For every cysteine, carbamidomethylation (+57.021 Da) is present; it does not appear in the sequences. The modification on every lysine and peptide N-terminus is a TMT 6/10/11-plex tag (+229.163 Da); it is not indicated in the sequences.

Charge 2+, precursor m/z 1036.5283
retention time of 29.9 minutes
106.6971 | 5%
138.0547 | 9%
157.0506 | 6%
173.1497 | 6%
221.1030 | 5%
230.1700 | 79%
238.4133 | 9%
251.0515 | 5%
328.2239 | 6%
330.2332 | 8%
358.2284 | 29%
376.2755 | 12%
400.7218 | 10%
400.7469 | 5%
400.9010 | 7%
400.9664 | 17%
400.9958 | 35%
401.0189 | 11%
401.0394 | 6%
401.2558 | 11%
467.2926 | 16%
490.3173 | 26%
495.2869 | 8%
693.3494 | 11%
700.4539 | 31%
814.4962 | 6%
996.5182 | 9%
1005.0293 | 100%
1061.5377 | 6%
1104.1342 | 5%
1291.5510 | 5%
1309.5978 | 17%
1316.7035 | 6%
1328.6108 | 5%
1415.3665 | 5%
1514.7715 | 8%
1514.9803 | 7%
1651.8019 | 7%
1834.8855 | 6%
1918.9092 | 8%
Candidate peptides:
1. QHM[Oxidation]DVSGEENPLNK (high, 90%)
Elemental formula: C81[13C]8H144N22[15N]2O30S; Theoretical neutral mass: 2071.0410 Da; Explained intensity: 39%; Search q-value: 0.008; Precursor neutral mass: 2071.042 Da; Order not fixed by the main ion series: M3-E9, P11-L12
Labelled peaks:
* 376.2755 = y_1
* 490.3173 = y_2
* 700.4539 = y_4
* 814.4962 = y_5
* 358.2284 = b_1
* 495.2869 = b_2
* 693.3494 = b_4-CH4SO
* 330.2332 = a_1
* 467.2926 = a_2
* 230.1700 = cleaved tag

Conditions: Organism(s): Rattus norvegicus. Heated tissue or blood lysates processed with modified SP3, trypsin digestion, TMT10 labelling; shotgun LC-MS/MS on Q Exactive and Orbitrap Fusion Lumos. The protein sample was treated with trypsin for digestion. Fragmentation type: HCD.